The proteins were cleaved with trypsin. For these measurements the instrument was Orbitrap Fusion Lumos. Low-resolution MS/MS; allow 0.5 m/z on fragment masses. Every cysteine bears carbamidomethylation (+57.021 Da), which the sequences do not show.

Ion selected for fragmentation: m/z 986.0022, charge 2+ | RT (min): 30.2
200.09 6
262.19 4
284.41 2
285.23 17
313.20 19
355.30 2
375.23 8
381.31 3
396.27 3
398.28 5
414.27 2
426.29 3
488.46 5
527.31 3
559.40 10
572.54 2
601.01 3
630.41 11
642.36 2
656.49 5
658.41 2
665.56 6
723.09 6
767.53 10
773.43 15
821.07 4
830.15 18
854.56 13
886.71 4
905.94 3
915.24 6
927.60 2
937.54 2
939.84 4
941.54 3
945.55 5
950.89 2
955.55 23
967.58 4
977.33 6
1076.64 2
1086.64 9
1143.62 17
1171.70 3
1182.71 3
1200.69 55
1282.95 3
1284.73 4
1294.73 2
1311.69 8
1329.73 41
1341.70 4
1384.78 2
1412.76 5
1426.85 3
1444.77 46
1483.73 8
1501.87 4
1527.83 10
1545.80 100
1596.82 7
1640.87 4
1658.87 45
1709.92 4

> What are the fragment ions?
262.19 -> y2 +SR, 375.23 -> y3 +I, 488.46 -> y4 +I, 559.40 -> y5 +A, 630.41 -> y6 +A, 767.53 -> y7 +H, 854.56 -> y8 +S, 955.55 -> y9 +T, 1086.64 -> y10 +M, 1143.62 -> y11 +G, 1200.69 -> y12 +G, 601.01 -> y12++, 1329.73 -> y13 +E, 665.56 -> y13++, 1444.77 -> y14 +D, 723.09 -> y14++, 1545.80 -> y15 +T, 773.43 -> y15++, 1658.87 -> y16 +I, 830.15 -> y16++, 886.71 -> y17++ +I, 915.24 -> y18++ +G, 200.09 -> b3 +AAG, 313.20 -> b4 +I, 426.29 -> b5 +I, 527.31 -> b6 +T, 642.36 -> b7 +D, 1341.70 -> b14, 1412.76 -> b15 +A, 1483.73 -> b16 +A, 1596.82 -> b17 +I, 1709.92 -> b18 +I, 937.54 -> y9-H2O, 1182.71 -> y12-H2O, 1311.69 -> y13-H2O, 1426.85 -> y14-H2O, 1527.83 -> y15-H2O, 1640.87 -> y16-H2O, 941.54 -> y19-H2O++, 285.23 -> a4, 398.28 -> a5, 1384.78 -> a15

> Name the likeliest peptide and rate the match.
AAGIITDEGGMTSHAAIISR
Reliability: 99%

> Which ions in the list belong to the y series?
y2, y3, y4, y5, y6, y7, y8, y9, y10, y11, y12, y13, y14, y15, y16, y17 and y18.

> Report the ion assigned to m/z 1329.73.
The signal at m/z 1329.73 is annotated y13: the last 13 residues (EGGMTSHAAIISR), charge 1+.

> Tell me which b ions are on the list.
b3, b4, b5, b6, b7, b14, b15, b16, b17 and b18.

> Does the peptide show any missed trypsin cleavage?
No missed sites.